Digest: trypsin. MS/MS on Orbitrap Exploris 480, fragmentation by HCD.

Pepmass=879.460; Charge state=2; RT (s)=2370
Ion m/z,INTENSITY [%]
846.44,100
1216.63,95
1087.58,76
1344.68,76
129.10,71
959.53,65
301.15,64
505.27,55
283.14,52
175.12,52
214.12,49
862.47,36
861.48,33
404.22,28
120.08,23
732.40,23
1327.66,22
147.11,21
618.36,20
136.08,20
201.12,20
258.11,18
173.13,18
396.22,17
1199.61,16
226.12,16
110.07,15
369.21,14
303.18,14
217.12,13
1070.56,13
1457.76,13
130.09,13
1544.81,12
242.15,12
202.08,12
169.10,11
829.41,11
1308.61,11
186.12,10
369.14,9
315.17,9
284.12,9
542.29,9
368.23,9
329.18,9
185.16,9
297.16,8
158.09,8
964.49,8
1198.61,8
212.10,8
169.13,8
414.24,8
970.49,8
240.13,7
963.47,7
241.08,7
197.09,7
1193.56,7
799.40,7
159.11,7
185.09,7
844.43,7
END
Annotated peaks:
y1 175.12
y2 303.18
y3 404.22
y4 505.27
y5 618.36
y6 732.40
y7 846.44
y8 959.53
y9 1087.58
y10 1216.63
y11 1344.68
y12 1457.76
y13 1544.81
b2 214.12
b3 301.15
b4 414.24
b5 542.29
b7 799.40
y1-NH3 158.09
y7-NH3 829.41
y9-NH3 1070.56
y10-H2O 1198.61
y10-NH3 1199.61
y11-NH3 1327.66
b2-NH3 197.09
b3-H2O 283.14
b3-NH3 284.12
b4-H2O 396.22
a2 186.12
internal SL-CO 173.13
internal SL 201.12
internal NS 202.08
internal LQ 242.15
internal QE 258.11
internal NSL-H2O 297.16
internal NSL 315.17
internal SLQ 329.18
Top candidate: VNSLQEQINNLTTQR [0.99]
Formula: C72H124N24O27
Precursor neutral mass: 1756.905 Da